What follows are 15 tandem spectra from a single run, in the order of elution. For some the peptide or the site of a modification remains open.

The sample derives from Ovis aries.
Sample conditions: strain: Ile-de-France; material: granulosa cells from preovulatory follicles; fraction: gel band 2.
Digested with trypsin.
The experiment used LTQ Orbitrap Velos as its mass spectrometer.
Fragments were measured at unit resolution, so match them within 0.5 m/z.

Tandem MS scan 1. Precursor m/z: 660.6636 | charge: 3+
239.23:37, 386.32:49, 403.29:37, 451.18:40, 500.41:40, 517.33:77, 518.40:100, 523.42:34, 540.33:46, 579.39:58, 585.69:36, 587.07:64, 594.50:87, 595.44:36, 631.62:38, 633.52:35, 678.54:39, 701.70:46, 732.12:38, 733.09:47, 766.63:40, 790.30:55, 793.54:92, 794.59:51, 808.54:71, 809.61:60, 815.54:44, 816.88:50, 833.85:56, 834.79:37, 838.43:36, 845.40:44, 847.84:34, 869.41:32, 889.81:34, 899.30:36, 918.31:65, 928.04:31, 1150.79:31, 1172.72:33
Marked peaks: y3+ 403.29, y4+ 517.33, y6+ 808.54, y11++ 701.70, y13++ 833.85, b5+ 579.39, b6+ 678.54, b7+ 815.54, b10+ 1172.72, b10++ 587.07
Peptide: ALEHKVDLEDYKNQQK, carrying a sodium ion in place of a proton (+21.982 Da) at an undetermined site (90%)

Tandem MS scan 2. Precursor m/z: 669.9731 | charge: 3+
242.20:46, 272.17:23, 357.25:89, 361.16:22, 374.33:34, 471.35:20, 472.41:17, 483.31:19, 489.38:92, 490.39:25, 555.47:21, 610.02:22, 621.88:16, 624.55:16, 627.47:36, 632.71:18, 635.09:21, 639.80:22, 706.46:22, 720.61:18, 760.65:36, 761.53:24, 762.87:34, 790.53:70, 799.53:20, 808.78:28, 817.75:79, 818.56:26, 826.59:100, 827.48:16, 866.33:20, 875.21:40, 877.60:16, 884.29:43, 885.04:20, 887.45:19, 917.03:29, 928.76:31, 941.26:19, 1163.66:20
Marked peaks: y3+ 374.33, y4+ 489.38, y6+ 790.53, y14++ 826.59, y15++ 884.29, y16+++ 632.71, b2+ 242.20, b3+ 357.25, b8+ 877.60, b11++ 610.02, b13++ 760.65, b14++ 817.75, y4-H2O+ 471.35, y4+ isotope 490.39
Peptide: IKDPDAAKPEDWDDRAK + a calcium ion in place of two protons (+37.947 Da) (site open) (40%)

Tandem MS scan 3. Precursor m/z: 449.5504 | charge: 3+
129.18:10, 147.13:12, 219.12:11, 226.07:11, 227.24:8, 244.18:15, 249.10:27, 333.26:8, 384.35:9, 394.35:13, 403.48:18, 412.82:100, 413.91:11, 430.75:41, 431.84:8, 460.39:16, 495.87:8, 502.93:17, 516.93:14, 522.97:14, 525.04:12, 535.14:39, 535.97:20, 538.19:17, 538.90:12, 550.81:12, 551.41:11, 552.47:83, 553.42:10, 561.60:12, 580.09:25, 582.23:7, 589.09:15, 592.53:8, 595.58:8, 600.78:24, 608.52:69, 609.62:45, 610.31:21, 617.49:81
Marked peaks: y1+ 147.13, y2+ 244.18, y8++ 384.35, y11++ 589.09, y12++ 617.49, b5+ 580.09, b9++ 460.39, b10++ 516.93, b11++ 552.47, b12++ 600.78, y2-H2O+ 226.07
Peptide: LGNQEPGGQIAPK plus a calcium ion in place of two protons (+37.947 Da), site not determined (90%)

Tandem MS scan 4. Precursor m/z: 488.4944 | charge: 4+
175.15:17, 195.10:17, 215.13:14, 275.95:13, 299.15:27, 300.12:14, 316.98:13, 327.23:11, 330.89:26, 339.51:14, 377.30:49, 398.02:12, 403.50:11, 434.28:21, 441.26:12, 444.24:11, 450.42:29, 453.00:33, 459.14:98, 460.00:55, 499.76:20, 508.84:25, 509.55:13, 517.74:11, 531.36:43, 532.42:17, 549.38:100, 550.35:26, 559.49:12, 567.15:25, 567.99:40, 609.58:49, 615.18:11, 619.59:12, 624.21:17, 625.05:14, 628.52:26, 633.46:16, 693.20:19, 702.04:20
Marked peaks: y1+ 175.15, y3+ 377.30, y5+ 549.38, y9++ 459.14, b9++ 517.74, b12++ 633.46, b13++ 702.04, y10++ or b9-H2O++ 508.84, y5+ isotope 550.35
Peptide: ELLIGNEKVSSGHATTTR with a calcium ion in place of two protons (+37.947 Da) (unlocalised) (40%)

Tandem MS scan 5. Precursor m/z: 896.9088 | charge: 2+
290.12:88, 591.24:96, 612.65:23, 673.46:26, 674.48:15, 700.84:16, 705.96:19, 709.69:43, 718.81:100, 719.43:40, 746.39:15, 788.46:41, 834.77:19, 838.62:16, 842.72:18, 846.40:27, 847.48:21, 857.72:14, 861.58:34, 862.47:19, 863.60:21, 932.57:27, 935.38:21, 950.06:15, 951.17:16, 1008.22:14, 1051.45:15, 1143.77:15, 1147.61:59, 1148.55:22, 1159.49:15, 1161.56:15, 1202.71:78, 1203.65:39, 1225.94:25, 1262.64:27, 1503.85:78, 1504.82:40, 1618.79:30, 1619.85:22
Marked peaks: y2+ 290.12, y7+ 932.57, y12++ 718.81, b8+ 861.58, b13+ 1503.85, b14+ 1618.79, y4+ or b5+ 591.24, y10+ or b11+ 1202.71, b8+ isotope 862.47, b13+ isotope 1504.82, b14+ isotope 1619.85
Peptide: IKDPDAAKPEDWDDR with a sodium ion in place of a proton (+21.982 Da); the site is not settled (90%)

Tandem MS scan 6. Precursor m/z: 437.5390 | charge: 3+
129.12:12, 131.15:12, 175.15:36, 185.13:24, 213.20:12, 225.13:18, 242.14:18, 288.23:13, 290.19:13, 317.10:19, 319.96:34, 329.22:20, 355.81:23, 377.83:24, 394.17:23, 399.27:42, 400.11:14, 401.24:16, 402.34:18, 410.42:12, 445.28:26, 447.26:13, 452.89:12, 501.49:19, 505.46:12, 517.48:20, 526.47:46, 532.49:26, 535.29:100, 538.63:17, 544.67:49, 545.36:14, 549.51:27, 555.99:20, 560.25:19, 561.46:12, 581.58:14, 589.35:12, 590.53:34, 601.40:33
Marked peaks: y1+ 175.15, y3+ 317.10, y4+ 445.28, y6+ 601.40, y7++ 377.83, y10++ 535.29, b2+ 242.14, b3+ 329.22, b6++ 355.81, b2-NH3+ 225.13
Peptide: LQSVEDGVQAAR + a calcium ion in place of two protons (+37.947 Da) (site open) (90%)

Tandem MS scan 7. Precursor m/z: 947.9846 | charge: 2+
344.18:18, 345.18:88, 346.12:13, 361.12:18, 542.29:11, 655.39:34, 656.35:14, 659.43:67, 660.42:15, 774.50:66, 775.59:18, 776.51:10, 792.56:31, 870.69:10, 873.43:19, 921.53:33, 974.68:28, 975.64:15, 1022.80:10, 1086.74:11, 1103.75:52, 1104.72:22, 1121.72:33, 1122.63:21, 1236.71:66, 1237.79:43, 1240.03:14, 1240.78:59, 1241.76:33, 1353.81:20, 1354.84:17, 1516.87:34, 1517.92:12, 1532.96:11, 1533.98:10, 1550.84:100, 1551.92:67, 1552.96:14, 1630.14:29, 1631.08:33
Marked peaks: y3+ 345.18, y6+ 659.43, y7+ 774.50, y8+ 873.43, y9+ 974.68, y10+ 1103.75, y11+ 1240.78, y12+ 1353.81, y13+ 1516.87, y14+ 1630.14, b4+ 542.29, b5+ 655.39, b6+ 792.56, b7+ 921.53, b8+ 1022.80, b9+ 1121.72, b10+ 1236.71, b13+ 1550.84, y10-NH3+ 1086.74, y15-H2O++ 870.69, b3-H2O+ 361.12, b13-H2O+ 1532.96, b5+ isotope 656.35, y6+ isotope 660.42, y9+ isotope 975.64, b9+ isotope 1122.63, b10+ isotope 1237.79, y11+ isotope 1241.76, y12+ isotope 1354.84, y13+ isotope 1517.92, b13-H2O+ isotope 1533.98, b13+ isotope 1551.92, y14+ isotope 1631.08
Peptide: HQLYIHETVN[+0.9840]SNIPTK (98%)
Formula: C84H131N23O27 | Mass error: -2.0 ppm | Bond coverage: 10 of 15 | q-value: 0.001

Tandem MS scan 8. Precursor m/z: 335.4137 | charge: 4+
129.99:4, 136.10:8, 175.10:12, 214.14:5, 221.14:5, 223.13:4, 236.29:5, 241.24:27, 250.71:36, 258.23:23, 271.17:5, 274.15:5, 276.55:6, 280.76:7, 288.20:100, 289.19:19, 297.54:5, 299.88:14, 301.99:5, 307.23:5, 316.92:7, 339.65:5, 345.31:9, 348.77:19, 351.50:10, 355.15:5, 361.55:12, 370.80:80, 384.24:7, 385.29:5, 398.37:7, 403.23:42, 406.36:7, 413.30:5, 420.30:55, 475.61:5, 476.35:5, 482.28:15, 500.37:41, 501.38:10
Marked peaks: y1+ 175.10, y2+ 288.20, y3+ 403.23, b2+ 258.23, b6++ 370.80, b4++ or y4++ 250.71, y7++ or b7++ 420.30, b4-H2O+ or y4-H2O+ 482.28, y4+ or b4+ 500.37
Peptide: TRLESDVPDLR and a calcium ion in place of two protons (+37.947 Da), position not fixed by the fragments (90%)

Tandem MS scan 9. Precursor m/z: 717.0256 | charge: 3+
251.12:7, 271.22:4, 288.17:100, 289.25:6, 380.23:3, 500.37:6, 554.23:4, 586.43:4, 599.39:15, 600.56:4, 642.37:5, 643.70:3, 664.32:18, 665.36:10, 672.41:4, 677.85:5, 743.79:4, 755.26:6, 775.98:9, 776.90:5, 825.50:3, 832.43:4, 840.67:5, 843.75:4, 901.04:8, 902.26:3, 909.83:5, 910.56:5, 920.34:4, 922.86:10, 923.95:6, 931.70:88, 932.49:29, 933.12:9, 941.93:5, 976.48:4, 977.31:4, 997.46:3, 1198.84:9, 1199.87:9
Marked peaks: y2+ 288.17, y4+ 500.37, y5+ 599.39, y10+ 1199.87, y13++ 743.79, b2+ 251.12, b3+ 380.23, b5+ 664.32, b13++ 775.98, b14++ 825.50, b16++ 931.70, y2-NH3+ 271.22, b7-NH3+ 832.43, b16-H2O++ or b16-NH3++ 922.86, b5+ isotope 665.36
Peptide: LHEFDGKTRLESDVPDLR and a sodium ion in place of a proton (+21.982 Da), position not fixed by the fragments (40%)

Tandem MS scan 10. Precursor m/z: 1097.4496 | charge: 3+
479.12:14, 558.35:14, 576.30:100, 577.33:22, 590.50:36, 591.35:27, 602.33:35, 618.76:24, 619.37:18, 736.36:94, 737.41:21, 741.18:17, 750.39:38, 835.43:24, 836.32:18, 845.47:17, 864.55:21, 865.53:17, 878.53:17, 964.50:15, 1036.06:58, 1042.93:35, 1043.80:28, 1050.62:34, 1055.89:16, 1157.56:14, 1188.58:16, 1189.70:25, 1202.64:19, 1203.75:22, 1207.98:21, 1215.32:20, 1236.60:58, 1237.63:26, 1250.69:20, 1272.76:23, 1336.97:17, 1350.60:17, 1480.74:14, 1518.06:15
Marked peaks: y4+ 479.12, y5+ 576.30, y6+ 736.36, y7+ 864.55, y9+ 1050.62, y10+ 1236.60, y10++ 618.76, y12+ 1480.74, y12++ 741.18, y17++ 1036.06, y19++ 1157.56, y20++ 1207.98, y21++ 1272.76, y22++ 1336.97, y25++ 1518.06, b5+ 619.37, y5-H2O+ 558.35, b5-NH3+ 602.33, b10-H2O+ 1202.64, y5+ isotope 577.33, y6+ isotope 737.41, y10+ isotope 1237.63
Peptide: QQSTC[+71.0371]KETGWPFC[+57.0215]ADEDWGEKC[+57.0215]PSGC[+57.0215]R (70%)

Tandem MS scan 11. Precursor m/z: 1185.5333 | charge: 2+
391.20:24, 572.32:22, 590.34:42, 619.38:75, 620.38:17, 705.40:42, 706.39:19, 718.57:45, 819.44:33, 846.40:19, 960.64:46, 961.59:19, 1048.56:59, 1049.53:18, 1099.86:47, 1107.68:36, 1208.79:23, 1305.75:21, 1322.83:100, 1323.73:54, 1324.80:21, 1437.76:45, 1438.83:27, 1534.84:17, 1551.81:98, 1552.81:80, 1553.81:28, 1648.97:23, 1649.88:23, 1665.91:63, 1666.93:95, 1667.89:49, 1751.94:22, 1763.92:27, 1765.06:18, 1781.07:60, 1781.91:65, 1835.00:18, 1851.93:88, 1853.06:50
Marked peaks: y5+ 619.38, y6+ 718.57, y7+ 846.40, y8+ 960.64, y9+ 1107.68, y10+ 1208.79, y11+ 1322.83, y12+ 1437.76, y13+ 1551.81, y14+ 1666.93, y15+ 1781.07, y16+ 1851.93, y19++ 1099.86, b4+ 391.20, b6+ 590.34, b8+ 819.44, b10+ 1048.56, b16+ 1751.94, y11-NH3+ 1305.75, y13-NH3+ 1534.84, y15-NH3+ 1763.92, b6-H2O+ 572.32, y5+ isotope 620.38, y8+ isotope 961.59, b10+ isotope 1049.53, y11+ isotope 1323.73, y12+ isotope 1438.83, y13+ isotope 1552.81, y14+ isotope 1667.89, y15-NH3+ isotope 1765.06, y15+ isotope 1781.91, y16+ isotope 1853.06
Peptide: GDFAKANN[+0.9840]NDNTFNQVSEDLR (50%); GDFAKAN[+0.9840]NNDNTFNQVSEDLR (40%); GDFAKANNN[+0.9840]DNTFNQVSEDLR (5%)
The site of the modification is ambiguous.

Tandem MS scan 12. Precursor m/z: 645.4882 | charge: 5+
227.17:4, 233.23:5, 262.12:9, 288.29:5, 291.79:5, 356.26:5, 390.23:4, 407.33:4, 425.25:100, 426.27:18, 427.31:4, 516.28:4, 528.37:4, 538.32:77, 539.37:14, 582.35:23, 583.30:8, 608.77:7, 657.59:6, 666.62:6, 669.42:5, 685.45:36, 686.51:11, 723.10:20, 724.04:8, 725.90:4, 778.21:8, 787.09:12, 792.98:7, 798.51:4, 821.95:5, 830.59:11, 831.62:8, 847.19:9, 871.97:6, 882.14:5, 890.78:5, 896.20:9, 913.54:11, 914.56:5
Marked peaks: y2+ 262.12, y3+ 425.25, y4+ 538.32, y5+ 685.45, y12++ 723.10, y14++ 830.59, b3+ 356.26, b4++ 227.17, b5+ 582.35, b5++ 291.79, b6+ 669.42, b7+ 798.51, b8+ 913.54, b23+++ 847.19, b24+++ 896.20, y3-H2O+ 407.33, y15-H2O++ 871.97, y3+ isotope 426.27, y4+ isotope 539.37, b5+ isotope 583.30, y5+ isotope 686.51, b8+ isotope 914.56
Peptide: ARQPESEDKYGTTTSQLDADGSYFLYSR with a calcium ion in place of two protons (+37.947 Da); the site is not settled (90%)

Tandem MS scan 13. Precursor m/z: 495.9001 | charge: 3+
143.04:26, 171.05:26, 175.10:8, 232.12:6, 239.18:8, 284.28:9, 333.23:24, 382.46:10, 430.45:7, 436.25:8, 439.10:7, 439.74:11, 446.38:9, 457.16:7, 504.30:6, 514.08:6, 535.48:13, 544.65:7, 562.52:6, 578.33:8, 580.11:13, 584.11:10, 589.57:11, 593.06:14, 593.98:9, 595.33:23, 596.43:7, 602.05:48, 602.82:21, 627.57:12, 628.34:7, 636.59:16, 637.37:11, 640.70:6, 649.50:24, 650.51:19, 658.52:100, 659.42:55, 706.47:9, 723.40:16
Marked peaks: -
Peptide: no confident match

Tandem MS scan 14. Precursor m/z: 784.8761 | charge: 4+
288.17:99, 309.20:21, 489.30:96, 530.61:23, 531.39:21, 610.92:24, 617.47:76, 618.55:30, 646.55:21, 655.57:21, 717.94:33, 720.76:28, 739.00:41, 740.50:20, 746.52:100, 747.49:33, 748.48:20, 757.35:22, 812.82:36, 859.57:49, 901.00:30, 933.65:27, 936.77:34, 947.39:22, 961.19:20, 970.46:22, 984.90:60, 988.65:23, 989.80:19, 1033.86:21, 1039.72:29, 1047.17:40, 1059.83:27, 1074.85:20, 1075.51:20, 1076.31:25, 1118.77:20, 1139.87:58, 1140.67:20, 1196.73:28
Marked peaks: y4+ 489.30, y5+ 617.47, y5++ 309.20, y6+ 746.52, y7+ 859.57, y8+ 988.65, y9++ 530.61, y14++ 757.35, y18++ 1059.83, y25+++ 984.90, b13++ 812.82, b18++ 1039.72, b20++ 1139.87, y5+ isotope 618.55, y6+ isotope 747.49
Peptide: ANPAFNYQLYFQEPGVAEAELEKNLSR, carrying a potassium ion in place of a proton (+37.956 Da) at an undetermined site (40%)

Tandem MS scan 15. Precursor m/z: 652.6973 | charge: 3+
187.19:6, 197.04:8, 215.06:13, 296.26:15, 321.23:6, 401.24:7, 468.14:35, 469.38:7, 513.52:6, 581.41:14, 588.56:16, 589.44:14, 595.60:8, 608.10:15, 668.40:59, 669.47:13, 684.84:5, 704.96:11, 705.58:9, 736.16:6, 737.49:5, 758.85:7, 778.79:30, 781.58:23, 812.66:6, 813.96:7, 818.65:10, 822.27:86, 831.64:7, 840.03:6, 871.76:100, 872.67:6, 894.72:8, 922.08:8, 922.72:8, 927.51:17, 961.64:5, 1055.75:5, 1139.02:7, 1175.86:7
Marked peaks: y2+ 321.23, y3+ 468.14, y4+ 581.41, y5+ 668.40, y6+ 781.58, y7+ 894.72, y11++ 704.96, y12++ 778.79, y13++ 822.27, y14++ 871.76, y15++ 922.08, b2+ 215.06, b4+ 401.24, b10+ 1175.86, b10++ 588.56, b3-H2O+ 296.26, b13-H2O++ 736.16, a2+ 187.19, b7+ or b14++ 818.65, y5+ isotope 669.47
Peptide: LTVSFNRPFLISIFC[+71.0371]K (75%)